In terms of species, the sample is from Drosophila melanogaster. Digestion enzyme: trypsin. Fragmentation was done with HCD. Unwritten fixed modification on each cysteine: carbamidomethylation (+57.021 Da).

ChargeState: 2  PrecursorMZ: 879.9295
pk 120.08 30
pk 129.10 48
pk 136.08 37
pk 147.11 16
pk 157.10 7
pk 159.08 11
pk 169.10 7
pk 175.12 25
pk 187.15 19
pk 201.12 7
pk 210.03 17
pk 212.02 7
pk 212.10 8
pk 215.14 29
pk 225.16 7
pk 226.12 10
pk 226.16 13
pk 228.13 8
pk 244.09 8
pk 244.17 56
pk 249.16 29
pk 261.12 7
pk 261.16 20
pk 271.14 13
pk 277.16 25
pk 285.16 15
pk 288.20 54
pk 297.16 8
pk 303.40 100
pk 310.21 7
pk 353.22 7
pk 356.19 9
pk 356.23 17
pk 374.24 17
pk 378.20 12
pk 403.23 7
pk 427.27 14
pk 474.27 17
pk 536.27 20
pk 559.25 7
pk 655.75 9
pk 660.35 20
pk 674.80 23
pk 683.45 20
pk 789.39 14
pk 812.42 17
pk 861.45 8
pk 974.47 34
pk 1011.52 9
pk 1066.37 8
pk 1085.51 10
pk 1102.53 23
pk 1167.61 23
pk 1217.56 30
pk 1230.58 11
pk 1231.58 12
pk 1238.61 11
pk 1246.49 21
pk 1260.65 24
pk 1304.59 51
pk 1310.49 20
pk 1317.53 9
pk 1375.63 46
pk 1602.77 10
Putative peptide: GVGGLASDQGQEWADIR
Conf.: very strong, 99%
Alternative assignments: none in contention
Modified residues: none
Calculated monoisotopic mass: 1757.8333 Da
Source protein: Probable cytochrome P450 12b2, mitochondrial (Cyp12b2, Q9V8M2)
Organism: Drosophila melanogaster
Precursor neutral mass: 1757.844 Da
Residues whose order the peaks leave open: G1-V2, G10-Q11
Identified fragments:
| m/z | ion |
|---|---|
| 175.12 | y1+ |
| 288.20 | y2+ |
| 403.23 | y3+ |
| 474.27 | y4+ |
| 660.35 | y5+ |
| 789.39 | y6+ |
| 974.47 | y8+ |
| 1102.53 | y9+ |
| 1217.56 | y10+ |
| 1304.59 | y11+ |
| 1375.63 | y12+ |
| 1602.77 | y15+ |
| 157.10 | b2+ |
| 271.14 | b4+ |
| 1085.51 | y9-NH3+ |
| 129.10 | a2+ |
| 228.13 | internal-GGL |